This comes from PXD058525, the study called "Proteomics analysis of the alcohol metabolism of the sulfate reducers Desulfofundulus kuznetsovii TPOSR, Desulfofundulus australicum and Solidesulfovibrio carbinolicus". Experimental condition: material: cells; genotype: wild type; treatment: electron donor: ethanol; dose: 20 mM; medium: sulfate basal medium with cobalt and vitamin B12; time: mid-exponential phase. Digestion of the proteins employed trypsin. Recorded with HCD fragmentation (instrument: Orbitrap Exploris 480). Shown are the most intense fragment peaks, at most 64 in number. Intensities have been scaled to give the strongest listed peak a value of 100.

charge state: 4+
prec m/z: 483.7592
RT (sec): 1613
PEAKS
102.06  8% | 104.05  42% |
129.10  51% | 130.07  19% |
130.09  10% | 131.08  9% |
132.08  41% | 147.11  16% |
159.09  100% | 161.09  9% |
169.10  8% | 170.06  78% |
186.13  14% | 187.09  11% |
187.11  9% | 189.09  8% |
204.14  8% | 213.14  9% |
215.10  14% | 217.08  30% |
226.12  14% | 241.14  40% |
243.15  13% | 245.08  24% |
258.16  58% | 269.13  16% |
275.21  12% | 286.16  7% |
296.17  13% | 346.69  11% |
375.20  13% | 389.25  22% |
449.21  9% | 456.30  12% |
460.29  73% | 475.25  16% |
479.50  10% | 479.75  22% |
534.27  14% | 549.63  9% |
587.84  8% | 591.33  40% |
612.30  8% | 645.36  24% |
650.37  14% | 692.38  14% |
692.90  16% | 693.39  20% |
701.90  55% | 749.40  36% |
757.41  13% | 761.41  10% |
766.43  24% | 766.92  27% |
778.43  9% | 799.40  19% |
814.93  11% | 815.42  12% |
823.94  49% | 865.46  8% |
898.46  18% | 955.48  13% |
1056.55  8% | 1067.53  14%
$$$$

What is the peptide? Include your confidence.
WVDELDRLGVGTMANKK (0.99)

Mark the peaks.
102.06 immonium E; 104.05 immonium M; 129.10 y(1)-H2O; 130.09 y(1)-NH3; 147.11 y(1); 159.09 immonium W; 187.11 internal-VD-CO; 215.10 internal-VD; 217.08 internal-DE-CO; 243.15 internal-NK; 245.08 internal-DE; 258.16 a(2); 275.21 y(2); 286.16 b(2); 296.17 y(5)++; 346.69 y(6)++; 375.20 y(7)++; 389.25 y(3); 449.21 b(7)-NH3++; 460.29 y(4); 479.50 prec-NH3++++; 479.75 prec-NH3++++ isotope; 534.27 b(9)-NH3++; 549.63 y(15)+++; 587.84 y(11)++; 591.33 y(5); 612.30 b(11)-NH3++; 645.36 y(12)++; 692.38 y(6); 692.90 y(13)-H2O++; 693.39 y(13)-NH3++; 701.90 y(13)++; 749.40 y(7); 757.41 y(14)-H2O++; 766.43 y(14)++; 814.93 y(15)-H2O++; 815.42 y(15)-NH3++; 823.94 y(15)++; 1067.53 b(9)-NH3

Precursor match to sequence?
The m/z should be 483.7556 in theory, so the error is +7.3 ppm.

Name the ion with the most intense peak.
Assignment for m/z 159.09: immonium W, i.e. the immonium ion of tryptophan.

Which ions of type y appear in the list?
y1, y2, y3, y4, y5, y6, y7, y11, y12, y13, y14 and y15.